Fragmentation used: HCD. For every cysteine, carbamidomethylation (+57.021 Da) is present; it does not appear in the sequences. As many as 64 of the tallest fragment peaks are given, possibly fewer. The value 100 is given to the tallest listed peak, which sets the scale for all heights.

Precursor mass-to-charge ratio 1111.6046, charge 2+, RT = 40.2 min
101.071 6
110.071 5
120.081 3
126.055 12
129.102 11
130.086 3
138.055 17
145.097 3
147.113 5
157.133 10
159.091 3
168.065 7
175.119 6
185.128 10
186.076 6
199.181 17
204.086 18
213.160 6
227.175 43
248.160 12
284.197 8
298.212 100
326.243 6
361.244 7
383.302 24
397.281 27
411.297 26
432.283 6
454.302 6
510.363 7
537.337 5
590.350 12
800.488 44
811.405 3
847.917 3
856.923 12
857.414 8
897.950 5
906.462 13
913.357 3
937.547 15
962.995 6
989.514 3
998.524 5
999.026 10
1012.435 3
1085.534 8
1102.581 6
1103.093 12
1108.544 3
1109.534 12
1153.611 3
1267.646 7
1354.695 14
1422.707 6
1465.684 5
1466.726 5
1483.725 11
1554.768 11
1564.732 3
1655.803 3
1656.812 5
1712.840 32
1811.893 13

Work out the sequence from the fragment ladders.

Given a precursor m/z of 1111.6046 and a charge of 2+, the neutral mass equals 2221.195 Da.

From a start of water plus a proton (19.018), the y ions read from the C-terminal end:
y1 147.113: +128.095 = K
y2 248.160: +101.047 = T
y3 361.244: +113.084 = L/I
y4 432.283: +71.039 = A
y6 590.350: +158.067 = a gap (could be A + S, or G + T, in either order)
y8 800.488: +210.138 = a gap (could be L/I + P, in either order)
y9 937.547: +137.059 = H
y11 1153.611: +216.064 = a gap (could be D + T, or E + S, in either order)
y12 1267.646: +114.035 = N
y13 1354.695: +87.049 = S
y14 1483.725: +129.030 = E
y15 1554.768: +71.043 = A
y16 1655.803: +101.035 = T
y17 1712.840: +57.037 = G
y18 1811.893: +99.053 = V
Subtracting the last y ion from MH+: 410.31 = unidentified residues

Reading the b ions from the N-terminus, with a proton (1.007) as the start:
b2 227.175: +226.168 = a gap consistent with L/I + L/I
b3 298.212: +71.037 = A
b4 411.297: +113.085 = L/I
b5 510.363: +99.066 = V
b ion 1422.707: +912.344 = unidentified residues

That gives <gap 226.168>ALVGTAESN<gap 216.064>H<gap 210.138><gap 158.067>ALTK; these steps do not settle the rest. L stands for leucine or isoleucine, which have the same mass.

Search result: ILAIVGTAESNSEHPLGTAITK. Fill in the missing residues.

Gap 226.168 -> IL (226.168)
Gap 216.064 -> SE (216.075)
Gap 210.138 -> PL (210.137)
Gap 158.067 -> GT (158.069)
Calculated mass 2221.195 Da; observed 2221.195 Da.

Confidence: almost certain, 99%
Explained peaks:
y1: 147.113
y2: 248.160
y3: 361.244
y4: 432.283
y6: 590.350
y8: 800.488
y9: 937.547
y11: 1153.611
y12: 1267.646
y13: 1354.695
y14: 1483.725
y15: 1554.768
y16: 1655.803
y17: 1712.840
y17^2: 856.923
y18: 1811.893
y18^2: 906.462
y19^2: 962.995
y20^2: 998.524
b2: 227.175
b3: 298.212
b4: 411.297
b5: 510.363
b14: 1422.707
y1-H2O: 129.102
y1-NH3: 130.086
y14-NH3: 1466.726
y17-H2O^2: 847.917
y18-NH3^2: 897.950
y20-H2O^2: 989.514
a2: 199.181
a4: 383.302
precursor-H2O^2: 1102.581
precursor-NH3^2: 1103.093
LA-CO internal: 157.133
LA internal: 185.128
IV internal: 213.160
AIV internal: 284.197
LAIV internal: 397.281
immonium H: 110.071
y20^2 isotope: 999.026